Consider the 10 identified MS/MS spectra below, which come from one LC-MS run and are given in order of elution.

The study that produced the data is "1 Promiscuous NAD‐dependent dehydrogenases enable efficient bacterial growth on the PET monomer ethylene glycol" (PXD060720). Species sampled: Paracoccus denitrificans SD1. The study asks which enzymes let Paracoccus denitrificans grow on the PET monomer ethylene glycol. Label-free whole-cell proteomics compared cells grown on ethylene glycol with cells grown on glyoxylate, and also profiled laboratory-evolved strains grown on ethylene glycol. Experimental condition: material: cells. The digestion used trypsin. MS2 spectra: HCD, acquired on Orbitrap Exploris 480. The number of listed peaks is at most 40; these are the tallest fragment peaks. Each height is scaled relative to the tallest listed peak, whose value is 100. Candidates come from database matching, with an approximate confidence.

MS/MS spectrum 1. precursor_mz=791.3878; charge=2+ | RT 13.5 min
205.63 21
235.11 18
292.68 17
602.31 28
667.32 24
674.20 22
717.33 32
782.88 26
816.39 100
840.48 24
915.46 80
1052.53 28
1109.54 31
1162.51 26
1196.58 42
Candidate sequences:
1. GAVSASGHVVDQQGGGR - probable, 90%
Chemical formula: C63H104N24O24 | Monoisotopic mass: 1580.7655 Da | Bonds covered: 7 of 16
Assignments: 602.31 (y6) | 717.33 (y7) | 816.39 (y8) | 915.46 (y9) | 1052.53 (y10) | 1109.54 (y11) | 1196.58 (y12) | 667.32 (b8) | 782.88 (precursor-NH3²⁺)

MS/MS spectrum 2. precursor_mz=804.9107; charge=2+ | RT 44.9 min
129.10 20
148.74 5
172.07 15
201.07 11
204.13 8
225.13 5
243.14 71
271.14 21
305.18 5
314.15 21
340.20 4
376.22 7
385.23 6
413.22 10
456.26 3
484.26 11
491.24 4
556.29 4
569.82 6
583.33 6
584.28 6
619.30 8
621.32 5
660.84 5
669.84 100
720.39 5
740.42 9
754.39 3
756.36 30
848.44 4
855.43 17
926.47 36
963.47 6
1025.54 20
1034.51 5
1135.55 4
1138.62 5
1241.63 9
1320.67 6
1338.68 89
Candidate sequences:
1. GGGVPCLVAVHQDATGK - probable, 90%
Assignments: 204.13 (y2) | 305.18 (y3) | 376.22 (y4) | 491.24 (y5) | 619.30 (y6) | 756.36 (y7) | 855.43 (y8) | 926.47 (y9) | 1025.54 (y10) | 1138.62 (y11) | 569.82 (y11²⁺) | 1241.63 (y12) | 621.32 (y12²⁺) | 1338.68 (y13) | 669.84 (y13²⁺) | 172.07 (b3) | 271.14 (b4) | 584.28 (b7) | 754.39 (b9) | 129.10 (y1-H2O) | 1320.67 (y13-H2O) | 660.84 (y13-H2O²⁺) | 243.14 (a4) | 556.29 (a7) | 201.07 (int(PC)) | 314.15 (int(PCL)) | 413.22 (int(VPCL)) | 484.26 (int(PCLVA)) | 583.33 (int(PCLVAV))

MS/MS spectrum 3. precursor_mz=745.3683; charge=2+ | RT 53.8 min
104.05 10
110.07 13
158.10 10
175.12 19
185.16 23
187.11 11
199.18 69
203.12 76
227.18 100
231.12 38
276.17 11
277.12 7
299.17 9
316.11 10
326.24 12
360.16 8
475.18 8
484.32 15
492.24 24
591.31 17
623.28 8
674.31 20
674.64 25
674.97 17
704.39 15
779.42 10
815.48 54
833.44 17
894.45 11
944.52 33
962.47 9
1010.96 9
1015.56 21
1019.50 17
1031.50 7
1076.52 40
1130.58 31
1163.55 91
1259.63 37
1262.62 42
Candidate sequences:
1. MVEDAEAPYPVLR - secure, 99%
Chemical formula: C66H104N16O21S | Monoisotopic mass: 1488.7283 Da | Bonds covered: 7 of 12
Assignments: 175.12 (y1) | 484.32 (y4) | 815.48 (y7) | 944.52 (y8) | 1015.56 (y9) | 1130.58 (y10) | 1259.63 (y11) | 231.12 (b2) | 360.16 (b3) | 475.18 (b4) | 203.12 (a2) | 316.11 (int(EDA)) | 104.05 (immonium M)
Likely also present: LLVSGGEELVSETR/2 at m/z 744.90, with 227.18 (b2) | 276.17 (y2) | 326.24 (b3) | 492.24 (y4) | 591.31 (y5) | 704.39 (y6) | 833.44 (y7) | 1019.50 (y9) | 1076.52 (y10) | 1163.55 (y11) | 1262.62 (y12)

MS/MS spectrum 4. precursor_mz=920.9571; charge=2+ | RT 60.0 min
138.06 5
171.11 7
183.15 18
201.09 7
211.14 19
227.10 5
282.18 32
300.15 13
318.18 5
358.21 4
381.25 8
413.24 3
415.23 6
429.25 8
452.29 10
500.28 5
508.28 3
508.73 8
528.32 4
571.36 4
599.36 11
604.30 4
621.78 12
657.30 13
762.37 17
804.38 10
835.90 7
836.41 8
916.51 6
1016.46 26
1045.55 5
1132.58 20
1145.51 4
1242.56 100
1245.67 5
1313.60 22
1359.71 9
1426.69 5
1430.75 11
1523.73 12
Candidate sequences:
1. VAFPIAPEPDAESAEAAR - secure, 99%
Chemical formula: C81H125N21O28 | Monoisotopic mass: 1839.9003 Da | Bonds covered: 9 of 17
Assignments: 604.30 (y6) | 804.38 (y8) | 1016.46 (y10) | 508.73 (y10²⁺) | 1145.51 (y11) | 1242.56 (y12) | 621.78 (y12²⁺) | 1313.60 (y13) | 657.30 (y13²⁺) | 1426.69 (y14) | 1523.73 (y15) | 762.37 (y15²⁺) | 835.90 (y16²⁺) | 171.11 (b2) | 318.18 (b3) | 415.23 (b4) | 528.32 (b5) | 599.36 (b6) | 571.36 (a6) | 183.15 (int(PI-CO)) | 201.09 (int(AE)) | 211.14 (int(PI)) | 227.10 (int(PE)) | 282.18 (int(PIA)) | 358.21 (int(FPI)) | 429.25 (int(AFPI)) | 508.28 (int(PIAPE)) | 836.41 (y16²⁺ iso1)

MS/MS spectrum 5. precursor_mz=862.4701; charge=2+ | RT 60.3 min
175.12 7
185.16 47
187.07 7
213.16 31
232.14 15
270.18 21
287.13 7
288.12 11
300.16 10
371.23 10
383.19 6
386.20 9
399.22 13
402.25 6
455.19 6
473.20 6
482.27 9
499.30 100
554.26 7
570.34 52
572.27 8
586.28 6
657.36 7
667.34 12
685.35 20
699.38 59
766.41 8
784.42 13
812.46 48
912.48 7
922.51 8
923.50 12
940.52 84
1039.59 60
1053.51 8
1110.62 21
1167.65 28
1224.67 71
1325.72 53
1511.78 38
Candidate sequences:
1. VLGETGGAVQIEAPGLGR - secure, 99%
Chemical formula: C74H126N22O25 | Monoisotopic mass: 1722.9264 Da | Bonds covered: 15 of 17
Assignments: 175.12 (y1) | 232.14 (y2) | 402.25 (y4) | 499.30 (y5) | 570.34 (y6) | 699.38 (y7) | 812.46 (y8) | 940.52 (y9) | 1039.59 (y10) | 1110.62 (y11) | 1167.65 (y12) | 1224.67 (y13) | 1325.72 (y14) | 1511.78 (y16) | 213.16 (b2) | 270.18 (b3) | 399.22 (b4) | 685.35 (b8) | 784.42 (b9) | 912.48 (b10) | 922.51 (y9-H2O) | 923.50 (y9-NH3) | 482.27 (b5-H2O) | 667.34 (b8-H2O) | 766.41 (b9-H2O) | 185.16 (a2) | 371.23 (a4) | 657.36 (a8) | 187.07 (int(GE)) | 287.13 (int(TGGA)) | 288.12 (int(GET)) | 300.16 (int(LGE))

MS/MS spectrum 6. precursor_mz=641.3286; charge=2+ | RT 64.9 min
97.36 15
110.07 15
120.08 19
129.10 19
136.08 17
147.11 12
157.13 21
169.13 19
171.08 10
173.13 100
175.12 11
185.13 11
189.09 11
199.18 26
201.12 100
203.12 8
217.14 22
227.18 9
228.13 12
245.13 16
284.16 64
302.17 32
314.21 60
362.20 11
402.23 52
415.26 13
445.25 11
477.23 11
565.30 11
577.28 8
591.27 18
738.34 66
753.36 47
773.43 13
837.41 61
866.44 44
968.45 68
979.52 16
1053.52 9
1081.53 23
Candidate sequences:
1. SLIMVFNDSQK - secure, 99%
Chemical formula: C56H92N14O18S | Monoisotopic mass: 1280.6435 Da | Bonds covered: 8 of 10
Assignments: 147.11 (y1) | 362.20 (y3) | 477.23 (y4) | 591.27 (y5) | 738.34 (y6) | 837.41 (y7) | 968.45 (y8) | 1081.53 (y9) | 201.12 (b2) | 314.21 (b3) | 445.25 (b4) | 129.10 (y1-H2O) | 173.13 (a2) | 199.18 (int(LI-CO)) | 217.14 (int(IM-CO)) | 227.18 (int(LI)) | 245.13 (int(IM)) | 120.08 (immonium F)
Likely also present: STLILGMYPSAK/2 at m/z 640.85, with 189.09 (b2) | 302.17 (b3) | 402.23 (y4) | 415.26 (b4) | 565.30 (y5) | 753.36 (y7) | 866.44 (y8) | 979.52 (y9)

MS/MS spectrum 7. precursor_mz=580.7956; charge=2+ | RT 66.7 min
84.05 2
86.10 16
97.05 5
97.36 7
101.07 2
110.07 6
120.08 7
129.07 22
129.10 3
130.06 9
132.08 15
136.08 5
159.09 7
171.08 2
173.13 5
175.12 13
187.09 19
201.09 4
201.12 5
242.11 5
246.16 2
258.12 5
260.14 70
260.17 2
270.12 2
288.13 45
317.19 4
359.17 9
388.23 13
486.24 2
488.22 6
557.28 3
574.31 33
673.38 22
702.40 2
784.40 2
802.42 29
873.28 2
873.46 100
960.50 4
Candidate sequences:
1. TWAEVWAAAR - secure, 99%
Chemical formula: C54H77N15O14 | Monoisotopic mass: 1159.5774 Da | Bonds covered: 8 of 9
Assignments: 175.12 (y1) | 246.16 (y2) | 317.19 (y3) | 388.23 (y4) | 574.31 (y5) | 673.38 (y6) | 802.42 (y7) | 873.46 (y8) | 288.13 (b2) | 359.17 (b3) | 488.22 (b4) | 784.40 (y7-H2O) | 270.12 (b2-H2O) | 260.14 (a2) | 201.09 (int(AE)) | 258.12 (int(WA)) | 486.24 (int(WAEV)) | 84.05 (immonium E-H2O) | 159.09 (immonium W)

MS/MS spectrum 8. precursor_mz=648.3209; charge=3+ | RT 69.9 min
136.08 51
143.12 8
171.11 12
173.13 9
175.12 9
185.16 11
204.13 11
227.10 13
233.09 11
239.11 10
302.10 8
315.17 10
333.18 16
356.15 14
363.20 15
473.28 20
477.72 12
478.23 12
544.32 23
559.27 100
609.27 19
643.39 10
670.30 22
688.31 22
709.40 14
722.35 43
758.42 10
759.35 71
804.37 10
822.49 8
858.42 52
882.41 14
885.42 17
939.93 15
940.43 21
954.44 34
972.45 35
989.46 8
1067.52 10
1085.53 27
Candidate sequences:
1. KAYDMIYSIVAEPEEGK - secure, 99%
Chemical formula: C87H135N19O29S | Monoisotopic mass: 1941.9394 Da | Bonds covered: 12 of 16
Assignments: 204.13 (y2) | 333.18 (y3) | 559.27 (y5) | 688.31 (y6) | 759.35 (y7) | 858.42 (y8) | 363.20 (b3) | 478.23 (b4) | 609.27 (b5) | 722.35 (b6) | 885.42 (b7) | 972.45 (b8) | 1085.53 (b9) | 315.17 (y3-H2O) | 670.30 (y6-H2O) | 954.44 (b8-H2O) | 477.72 (b8-H2O²⁺) | 1067.52 (b9-H2O) | 143.12 (int(VA-CO)) | 171.11 (int(VA)) | 227.10 (int(EP)) | 356.15 (int(EPE)) | 136.08 (immonium Y)
Likely also present: THPVEISFTATDVAGLAGR/3 at m/z 648.01, with 175.12 (y1) | 239.11 (b2) | 473.28 (y5) | 544.32 (y6) | 643.39 (y7) | 758.42 (y8)

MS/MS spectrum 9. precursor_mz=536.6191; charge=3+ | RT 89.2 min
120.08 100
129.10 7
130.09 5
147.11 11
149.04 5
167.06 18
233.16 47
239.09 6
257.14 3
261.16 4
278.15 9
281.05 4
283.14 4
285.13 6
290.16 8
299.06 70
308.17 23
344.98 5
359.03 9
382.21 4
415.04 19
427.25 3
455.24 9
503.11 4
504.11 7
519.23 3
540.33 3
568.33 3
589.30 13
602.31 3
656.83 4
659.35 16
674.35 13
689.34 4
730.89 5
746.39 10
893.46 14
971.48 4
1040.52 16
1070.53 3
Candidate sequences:
1. FIGLHFFSPANVMK - secure, 99%
Chemical formula: C78H114N18O17S | Monoisotopic mass: 1606.8330 Da | Bonds covered: 9 of 13
Assignments: 147.11 (y1) | 278.15 (y2) | 659.35 (y6) | 746.39 (y7) | 893.46 (y8) | 1040.52 (y9) | 589.30 (y10²⁺) | 674.35 (y12²⁺) | 730.89 (y13²⁺) | 261.16 (b2) | 568.33 (b5) | 129.10 (y1-H2O) | 130.09 (y1-NH3) | 233.16 (a2) | 283.14 (int(PAN)) | 308.17 (int(GLH)) | 382.21 (int(PANV)) | 455.24 (int(GLHF)) | 519.23 (int(HFFS)) | 120.08 (immonium F)

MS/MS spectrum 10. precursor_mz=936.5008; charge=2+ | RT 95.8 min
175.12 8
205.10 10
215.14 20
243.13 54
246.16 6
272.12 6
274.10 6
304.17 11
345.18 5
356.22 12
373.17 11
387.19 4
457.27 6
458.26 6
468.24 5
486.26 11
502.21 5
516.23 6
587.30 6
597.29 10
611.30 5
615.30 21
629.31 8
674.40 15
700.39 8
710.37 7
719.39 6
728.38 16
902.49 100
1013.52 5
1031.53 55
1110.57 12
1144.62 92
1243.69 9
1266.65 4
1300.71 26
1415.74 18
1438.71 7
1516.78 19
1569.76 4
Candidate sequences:
1. IEITDGVIEPMPFAIAR - secure, 99%
Chemical formula: C85H138N20O25S | Monoisotopic mass: 1870.9863 Da | Bonds covered: 11 of 16
Assignments: 175.12 (y1) | 246.16 (y2) | 674.40 (y6) | 902.49 (y8) | 1031.53 (y9) | 1144.62 (y10) | 1243.69 (y11) | 1300.71 (y12) | 1415.74 (y13) | 1516.78 (y14) | 243.13 (b2) | 356.22 (b3) | 457.27 (b4) | 629.31 (b6) | 728.38 (b7) | 1013.52 (y9-H2O) | 611.30 (b6-H2O) | 710.37 (b7-H2O) | 215.14 (a2) | 700.39 (a7) | 272.12 (int(DGV)) | 274.10 (int(TDG)) | 373.17 (int(TDGV)) | 387.19 (int(ITDG))
Likely also present: GFVMGDGVYEVTSVLDGK/2 at m/z 936.96, with 205.10 (b2) | 304.17 (b3) | 719.39 (y7) | 1110.57 (y10) | 1266.65 (y12) | 1438.71 (y14)